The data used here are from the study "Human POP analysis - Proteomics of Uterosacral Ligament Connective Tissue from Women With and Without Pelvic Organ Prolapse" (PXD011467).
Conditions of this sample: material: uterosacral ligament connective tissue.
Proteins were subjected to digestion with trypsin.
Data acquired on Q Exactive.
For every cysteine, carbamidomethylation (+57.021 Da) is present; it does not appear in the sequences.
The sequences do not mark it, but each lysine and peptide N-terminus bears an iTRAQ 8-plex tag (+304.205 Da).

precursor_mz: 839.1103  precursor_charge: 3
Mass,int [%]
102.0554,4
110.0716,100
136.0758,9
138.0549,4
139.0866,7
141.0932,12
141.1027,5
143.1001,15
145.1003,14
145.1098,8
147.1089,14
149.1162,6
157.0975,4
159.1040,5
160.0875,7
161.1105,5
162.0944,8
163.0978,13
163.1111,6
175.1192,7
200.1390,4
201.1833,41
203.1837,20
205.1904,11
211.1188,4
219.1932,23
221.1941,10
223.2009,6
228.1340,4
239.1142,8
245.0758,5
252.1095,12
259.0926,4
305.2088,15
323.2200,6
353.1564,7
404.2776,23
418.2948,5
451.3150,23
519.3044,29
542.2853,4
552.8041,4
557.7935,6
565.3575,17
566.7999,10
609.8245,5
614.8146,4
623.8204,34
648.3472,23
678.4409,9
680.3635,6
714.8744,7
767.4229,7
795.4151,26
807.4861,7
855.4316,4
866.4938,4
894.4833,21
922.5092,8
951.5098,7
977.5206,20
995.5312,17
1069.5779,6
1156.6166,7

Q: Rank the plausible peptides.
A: {"VDEFVTHNLSFDEINK": 0.99}

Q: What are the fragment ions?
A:
  102.0554 immonium E
  110.0716 immonium H
  200.1390 internal NL-CO
  211.1188 internal TH-CO
  228.1340 internal NL
  239.1142 internal TH
  245.0758 internal DE
  252.1095 internal HN
  305.2088 cleaved tag
  353.1564 internal THN
  404.2776 b_1
  451.3150 y_1
  519.3044 b_2
  557.7935 b_7-H2O²⁺
  565.3575 y_2
  566.7999 b_7²⁺
  614.8146 b_8-H2O²⁺
  623.8204 b_8²⁺
  648.3472 b_3
  678.4409 y_3
  680.3635 b_9²⁺
  714.8744 b_10-H2O²⁺
  767.4229 a_4
  795.4151 b_4
  807.4861 y_4
  866.4938 a_5
  894.4833 b_5
  922.5092 y_5
  977.5206 b_6-H2O
  995.5312 b_6
  1069.5779 y_6
  1156.6166 y_7